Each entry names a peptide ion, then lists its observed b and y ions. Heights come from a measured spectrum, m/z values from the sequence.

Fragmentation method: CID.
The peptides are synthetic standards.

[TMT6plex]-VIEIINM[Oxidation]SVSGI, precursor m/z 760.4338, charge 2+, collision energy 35
276.155 [32] [y3]  375.224 [5] [y4]  442.323 [14] [b2]  462.256 [14] [y5]  571.365 [23] [b3]
609.291 [23] [y6]  684.449 [32] [b4]  723.334 [86] [y7]  797.533 [100] [b5]  836.418 [9] [y8]
911.576 [14] [b6]  949.502 [9] [y9]  1058.612 [36] [b7]  1078.545 [9] [y10]  1145.644 [14] [b8]
1191.629 [9] [y11]  1244.712 [91] [b9]

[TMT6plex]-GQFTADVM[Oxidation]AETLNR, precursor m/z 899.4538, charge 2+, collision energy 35
503.294 [14] [y4]  849.430 [100] [b6]  850.409 [43] [y7]  948.499 [14] [b7]  949.477 [43] [y8]

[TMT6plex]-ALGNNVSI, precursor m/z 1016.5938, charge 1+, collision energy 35
301.207 [3] [b1]  414.291 [11] [b2]  471.313 [5] [b3]  585.356 [15] [b4]  699.399 [65] [b5]
716.394 [6] [y7]  798.467 [100] [b6]  885.499 [52] [b7]